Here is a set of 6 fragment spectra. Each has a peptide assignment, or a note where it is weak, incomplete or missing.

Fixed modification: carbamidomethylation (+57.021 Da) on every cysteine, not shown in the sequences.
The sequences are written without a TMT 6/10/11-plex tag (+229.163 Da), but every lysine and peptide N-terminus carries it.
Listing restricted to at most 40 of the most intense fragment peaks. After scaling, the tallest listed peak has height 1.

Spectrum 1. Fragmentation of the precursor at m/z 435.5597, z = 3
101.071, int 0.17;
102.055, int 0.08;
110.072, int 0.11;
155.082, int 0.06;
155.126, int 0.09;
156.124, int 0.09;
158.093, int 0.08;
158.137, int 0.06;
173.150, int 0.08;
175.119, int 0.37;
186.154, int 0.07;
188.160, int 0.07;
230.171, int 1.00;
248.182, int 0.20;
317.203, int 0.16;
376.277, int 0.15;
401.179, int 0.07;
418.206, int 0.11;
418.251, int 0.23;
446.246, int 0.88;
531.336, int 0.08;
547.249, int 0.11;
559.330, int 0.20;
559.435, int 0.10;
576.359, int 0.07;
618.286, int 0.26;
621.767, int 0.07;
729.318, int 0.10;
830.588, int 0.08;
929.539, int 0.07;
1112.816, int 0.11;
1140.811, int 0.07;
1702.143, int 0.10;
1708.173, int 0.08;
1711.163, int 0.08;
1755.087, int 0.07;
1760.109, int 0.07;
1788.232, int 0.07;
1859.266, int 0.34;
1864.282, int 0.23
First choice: SEIQAEQDR
Posterior probability: 0.99
Alternatives: none in contention
Modifications: only the fixed ones | Precursor error: +0.1 ppm | Intensity explained: 60%
Ion assignments:
101.071, int 0.17 = imm Q;
102.055, int 0.08 = imm E;
110.072, int 0.11 = ?;
155.082, int 0.06 = ?;
155.126, int 0.09 = ?;
156.124, int 0.09 = ?;
158.093, int 0.08 = y1-NH3;
158.137, int 0.06 = ?;
173.150, int 0.08 = ?;
175.119, int 0.37 = y1;
186.154, int 0.07 = ?;
188.160, int 0.07 = ?;
230.171, int 1.00 = cleaved tag;
248.182, int 0.20 = ?;
317.203, int 0.16 = b1;
376.277, int 0.15 = ?;
401.179, int 0.07 = y3-NH3;
418.206, int 0.11 = y3;
418.251, int 0.23 = a2;
446.246, int 0.88 = b2;
531.336, int 0.08 = a3;
547.249, int 0.11 = y4;
559.330, int 0.20 = b3;
559.435, int 0.10 = ?;
576.359, int 0.07 = ?;
618.286, int 0.26 = y5;
621.767, int 0.07 = ?;
729.318, int 0.10 = y6-NH3;
830.588, int 0.08 = ?;
929.539, int 0.07 = ?;
1112.816, int 0.11 = ?;
1140.811, int 0.07 = ?;
1702.143, int 0.10 = ?;
1708.173, int 0.08 = ?;
1711.163, int 0.08 = ?;
1755.087, int 0.07 = ?;
1760.109, int 0.07 = ?;
1788.232, int 0.07 = ?;
1859.266, int 0.34 = ?;
1864.282, int 0.23 = ?

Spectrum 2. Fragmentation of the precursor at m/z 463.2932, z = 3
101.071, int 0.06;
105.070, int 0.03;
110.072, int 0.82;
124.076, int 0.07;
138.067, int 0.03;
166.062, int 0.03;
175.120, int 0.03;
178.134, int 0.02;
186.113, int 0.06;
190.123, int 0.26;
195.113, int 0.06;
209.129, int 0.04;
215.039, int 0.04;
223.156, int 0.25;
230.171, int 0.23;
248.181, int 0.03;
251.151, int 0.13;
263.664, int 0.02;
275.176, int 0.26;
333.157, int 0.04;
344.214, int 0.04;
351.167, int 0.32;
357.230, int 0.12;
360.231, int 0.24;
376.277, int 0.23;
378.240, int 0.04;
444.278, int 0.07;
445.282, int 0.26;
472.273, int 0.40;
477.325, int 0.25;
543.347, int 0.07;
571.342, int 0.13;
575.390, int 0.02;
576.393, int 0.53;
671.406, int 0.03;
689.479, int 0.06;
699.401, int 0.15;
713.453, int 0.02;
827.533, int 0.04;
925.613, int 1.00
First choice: GGQVQIVTK
Posterior probability: 0.99
Alternatives: none in contention
Modifications: only the fixed ones | Precursor error: -1.6 ppm | Intensity explained: 34%
Ion assignments:
101.071, int 0.06 = imm Q;
105.070, int 0.03 = ?;
110.072, int 0.82 = ?;
124.076, int 0.07 = ?;
138.067, int 0.03 = ?;
166.062, int 0.03 = ?;
175.120, int 0.03 = ?;
178.134, int 0.02 = ?;
186.113, int 0.06 = ?;
190.123, int 0.26 = ?;
195.113, int 0.06 = ?;
209.129, int 0.04 = ?;
215.039, int 0.04 = ?;
223.156, int 0.25 = ?;
230.171, int 0.23 = cleaved tag;
248.181, int 0.03 = ?;
251.151, int 0.13 = ?;
263.664, int 0.02 = ?;
275.176, int 0.26 = ?;
333.157, int 0.04 = ?;
344.214, int 0.04 = b2;
351.167, int 0.32 = ?;
357.230, int 0.12 = ?;
360.231, int 0.24 = ?;
376.277, int 0.23 = y1;
378.240, int 0.04 = ?;
444.278, int 0.07 = a3;
445.282, int 0.26 = ?;
472.273, int 0.40 = b3;
477.325, int 0.25 = y2;
543.347, int 0.07 = a4;
571.342, int 0.13 = b4;
575.390, int 0.02 = ?;
576.393, int 0.53 = y3;
671.406, int 0.03 = a5;
689.479, int 0.06 = y4;
699.401, int 0.15 = b5;
713.453, int 0.02 = ?;
827.533, int 0.04 = ?;
925.613, int 1.00 = ?

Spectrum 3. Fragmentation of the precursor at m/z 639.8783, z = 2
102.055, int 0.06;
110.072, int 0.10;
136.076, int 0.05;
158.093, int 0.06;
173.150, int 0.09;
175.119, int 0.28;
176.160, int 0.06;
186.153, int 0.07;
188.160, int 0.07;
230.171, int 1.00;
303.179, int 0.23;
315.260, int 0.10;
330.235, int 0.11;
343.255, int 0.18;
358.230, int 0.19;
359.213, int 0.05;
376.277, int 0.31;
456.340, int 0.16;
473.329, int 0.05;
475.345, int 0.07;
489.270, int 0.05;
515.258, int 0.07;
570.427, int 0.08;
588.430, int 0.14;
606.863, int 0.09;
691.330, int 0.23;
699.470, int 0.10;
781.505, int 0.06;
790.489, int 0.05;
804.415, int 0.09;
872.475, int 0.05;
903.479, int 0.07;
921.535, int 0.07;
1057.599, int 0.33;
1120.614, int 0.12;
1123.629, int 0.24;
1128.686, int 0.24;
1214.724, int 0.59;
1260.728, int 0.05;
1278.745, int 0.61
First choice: QMSDLVK
Posterior probability: 0.98
Alternatives: none in contention
Modifications: only the fixed ones | Precursor error: +0.1 ppm | Intensity explained: 45%
Ion assignments:
102.055, int 0.06 = ?;
110.072, int 0.10 = ?;
136.076, int 0.05 = ?;
158.093, int 0.06 = ?;
173.150, int 0.09 = ?;
175.119, int 0.28 = ?;
176.160, int 0.06 = ?;
186.153, int 0.07 = ?;
188.160, int 0.07 = ?;
230.171, int 1.00 = cleaved tag;
303.179, int 0.23 = ?;
315.260, int 0.10 = ?;
330.235, int 0.11 = a1;
343.255, int 0.18 = ?;
358.230, int 0.19 = b1;
359.213, int 0.05 = ?;
376.277, int 0.31 = y1;
456.340, int 0.16 = ?;
473.329, int 0.05 = ?;
475.345, int 0.07 = y2;
489.270, int 0.05 = b2;
515.258, int 0.07 = ?;
570.427, int 0.08 = ?;
588.430, int 0.14 = y3;
606.863, int 0.09 = ?;
691.330, int 0.23 = b4;
699.470, int 0.10 = ?;
781.505, int 0.06 = ?;
790.489, int 0.05 = y5;
804.415, int 0.09 = b5;
872.475, int 0.05 = ?;
903.479, int 0.07 = b6;
921.535, int 0.07 = y6;
1057.599, int 0.33 = ?;
1120.614, int 0.12 = ?;
1123.629, int 0.24 = ?;
1128.686, int 0.24 = ?;
1214.724, int 0.59 = ?;
1260.728, int 0.05 = ?;
1278.745, int 0.61 = precursor

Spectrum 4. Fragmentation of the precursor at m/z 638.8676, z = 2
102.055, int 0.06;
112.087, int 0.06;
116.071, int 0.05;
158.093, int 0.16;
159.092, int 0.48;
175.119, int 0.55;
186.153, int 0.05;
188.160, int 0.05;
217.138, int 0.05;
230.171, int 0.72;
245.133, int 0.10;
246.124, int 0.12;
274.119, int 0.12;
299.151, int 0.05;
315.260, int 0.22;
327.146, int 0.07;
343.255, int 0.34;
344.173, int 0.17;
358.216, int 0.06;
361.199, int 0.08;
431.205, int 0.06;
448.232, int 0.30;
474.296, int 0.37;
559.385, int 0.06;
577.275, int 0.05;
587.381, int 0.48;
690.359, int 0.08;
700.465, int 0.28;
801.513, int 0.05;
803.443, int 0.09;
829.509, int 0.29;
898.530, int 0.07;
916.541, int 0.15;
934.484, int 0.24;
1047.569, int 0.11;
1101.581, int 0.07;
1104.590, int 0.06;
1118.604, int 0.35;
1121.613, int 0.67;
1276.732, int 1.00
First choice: LMLLESWR
Posterior probability: 0.99
Alternatives: none in contention
Modifications: only the fixed ones | Precursor error: -0.4 ppm | Intensity explained: 82%
Ion assignments:
102.055, int 0.06 = imm E;
112.087, int 0.06 = imm R-NH3;
116.071, int 0.05 = ?;
158.093, int 0.16 = y1-NH3;
159.092, int 0.48 = imm W;
175.119, int 0.55 = y1;
186.153, int 0.05 = ?;
188.160, int 0.05 = ?;
217.138, int 0.05 = internal-ML-CO;
230.171, int 0.72 = cleaved tag;
245.133, int 0.10 = internal-ML;
246.124, int 0.12 = internal-SW-CO;
274.119, int 0.12 = internal-SW;
299.151, int 0.05 = ?;
315.260, int 0.22 = a1;
327.146, int 0.07 = ?;
343.255, int 0.34 = b1;
344.173, int 0.17 = y2-NH3;
358.216, int 0.06 = internal-MLL;
361.199, int 0.08 = y2;
431.205, int 0.06 = y3-NH3;
448.232, int 0.30 = y3;
474.296, int 0.37 = b2;
559.385, int 0.06 = a3;
577.275, int 0.05 = y4;
587.381, int 0.48 = b3;
690.359, int 0.08 = y5;
700.465, int 0.28 = b4;
801.513, int 0.05 = a5;
803.443, int 0.09 = y6;
829.509, int 0.29 = b5;
898.530, int 0.07 = b6-H2O;
916.541, int 0.15 = b6;
934.484, int 0.24 = y7;
1047.569, int 0.11 = ?;
1101.581, int 0.07 = ?;
1104.590, int 0.06 = ?;
1118.604, int 0.35 = ?;
1121.613, int 0.67 = ?;
1276.732, int 1.00 = precursor

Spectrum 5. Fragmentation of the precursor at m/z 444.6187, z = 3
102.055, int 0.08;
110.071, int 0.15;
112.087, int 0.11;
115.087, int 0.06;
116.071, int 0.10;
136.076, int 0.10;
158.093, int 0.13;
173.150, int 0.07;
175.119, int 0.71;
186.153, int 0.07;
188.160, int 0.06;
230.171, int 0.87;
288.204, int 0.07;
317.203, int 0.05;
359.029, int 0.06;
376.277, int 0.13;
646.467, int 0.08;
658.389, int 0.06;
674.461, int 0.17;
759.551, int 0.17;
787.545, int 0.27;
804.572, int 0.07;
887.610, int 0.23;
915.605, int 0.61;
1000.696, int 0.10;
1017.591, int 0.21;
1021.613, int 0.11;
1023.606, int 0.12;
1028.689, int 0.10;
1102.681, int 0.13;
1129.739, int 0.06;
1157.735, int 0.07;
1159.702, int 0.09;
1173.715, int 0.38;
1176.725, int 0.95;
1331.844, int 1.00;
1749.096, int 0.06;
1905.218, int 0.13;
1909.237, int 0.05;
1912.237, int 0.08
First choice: SKIEQIR
Posterior probability: 0.45
Alternatives: SKLQLER (prob. 0.15); SKLQELR (prob. 0.15); another sequence or form (prob. 0.25)
The evidence is split between these peptides.
Ion assignments (first sequence):
102.055, int 0.08 = imm E;
110.071, int 0.15 = ?;
112.087, int 0.11 = imm R-NH3;
115.087, int 0.06 = ?;
116.071, int 0.10 = ?;
136.076, int 0.10 = ?;
158.093, int 0.13 = y1-NH3;
173.150, int 0.07 = ?;
175.119, int 0.71 = y1;
186.153, int 0.07 = ?;
188.160, int 0.06 = ?;
230.171, int 0.87 = cleaved tag;
288.204, int 0.07 = y2;
317.203, int 0.05 = b1;
359.029, int 0.06 = ?;
376.277, int 0.13 = ?;
646.467, int 0.08 = a2;
658.389, int 0.06 = y5;
674.461, int 0.17 = b2;
759.551, int 0.17 = a3;
787.545, int 0.27 = b3;
804.572, int 0.07 = ?;
887.610, int 0.23 = ?;
915.605, int 0.61 = ?;
1000.696, int 0.10 = ?;
1017.591, int 0.21 = ?;
1021.613, int 0.11 = ?;
1023.606, int 0.12 = ?;
1028.689, int 0.10 = ?;
1102.681, int 0.13 = ?;
1129.739, int 0.06 = a6;
1157.735, int 0.07 = b6;
1159.702, int 0.09 = ?;
1173.715, int 0.38 = ?;
1176.725, int 0.95 = ?;
1331.844, int 1.00 = precursor;
1749.096, int 0.06 = ?;
1905.218, int 0.13 = ?;
1909.237, int 0.05 = ?;
1912.237, int 0.08 = ?

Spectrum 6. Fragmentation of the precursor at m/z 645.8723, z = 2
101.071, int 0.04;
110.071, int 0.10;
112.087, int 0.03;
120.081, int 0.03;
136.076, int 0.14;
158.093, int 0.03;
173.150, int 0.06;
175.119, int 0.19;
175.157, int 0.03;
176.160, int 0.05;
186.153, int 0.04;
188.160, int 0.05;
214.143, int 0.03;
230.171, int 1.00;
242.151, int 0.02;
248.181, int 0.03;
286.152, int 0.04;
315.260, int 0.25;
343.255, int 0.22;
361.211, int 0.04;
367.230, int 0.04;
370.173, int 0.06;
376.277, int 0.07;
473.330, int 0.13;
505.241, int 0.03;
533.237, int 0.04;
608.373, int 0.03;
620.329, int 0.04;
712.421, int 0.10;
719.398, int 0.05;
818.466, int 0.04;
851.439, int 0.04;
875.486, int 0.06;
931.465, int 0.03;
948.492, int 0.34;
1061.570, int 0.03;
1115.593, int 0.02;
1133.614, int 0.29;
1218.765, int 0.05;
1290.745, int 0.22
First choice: LPSGQYLQR
Posterior probability: 0.99
Alternatives: none in contention
Modifications: only the fixed ones | Precursor error: +0.4 ppm | Intensity explained: 69%
Ion assignments:
101.071, int 0.04 = imm Q;
110.071, int 0.10 = ?;
112.087, int 0.03 = imm R-NH3;
120.081, int 0.03 = ?;
136.076, int 0.14 = imm Y;
158.093, int 0.03 = y1-NH3;
173.150, int 0.06 = ?;
175.119, int 0.19 = y1;
175.157, int 0.03 = ?;
176.160, int 0.05 = ?;
186.153, int 0.04 = ?;
188.160, int 0.05 = ?;
214.143, int 0.03 = ?;
230.171, int 1.00 = cleaved tag;
242.151, int 0.02 = ?;
248.181, int 0.03 = ?;
286.152, int 0.04 = y2-NH3;
315.260, int 0.25 = a1;
343.255, int 0.22 = b1;
361.211, int 0.04 = ?;
367.230, int 0.04 = ?;
370.173, int 0.06 = internal-PSGQ;
376.277, int 0.07 = ?;
473.330, int 0.13 = ?;
505.241, int 0.03 = ?;
533.237, int 0.04 = internal-PSGQY;
608.373, int 0.03 = ?;
620.329, int 0.04 = ?;
712.421, int 0.10 = b5;
719.398, int 0.05 = ?;
818.466, int 0.04 = ?;
851.439, int 0.04 = y7;
875.486, int 0.06 = b6;
931.465, int 0.03 = y8-NH3;
948.492, int 0.34 = y8;
1061.570, int 0.03 = ?;
1115.593, int 0.02 = ?;
1133.614, int 0.29 = ?;
1218.765, int 0.05 = ?;
1290.745, int 0.22 = precursor

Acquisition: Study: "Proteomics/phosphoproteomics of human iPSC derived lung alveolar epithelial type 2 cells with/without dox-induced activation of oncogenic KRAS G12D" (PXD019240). Sample organism: Homo sapiens. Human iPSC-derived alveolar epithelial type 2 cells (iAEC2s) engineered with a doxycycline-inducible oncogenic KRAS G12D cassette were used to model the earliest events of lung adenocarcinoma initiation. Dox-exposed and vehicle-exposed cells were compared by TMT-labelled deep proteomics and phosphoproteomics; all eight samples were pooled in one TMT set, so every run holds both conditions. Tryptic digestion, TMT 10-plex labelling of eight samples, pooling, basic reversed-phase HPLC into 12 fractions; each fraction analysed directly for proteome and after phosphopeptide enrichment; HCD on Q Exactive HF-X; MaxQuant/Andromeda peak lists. Peptides were produced with trypsin as the protease. Instrument of acquisition: Q Exactive HF-X. Note that fragments of known charge are reported as if singly charged.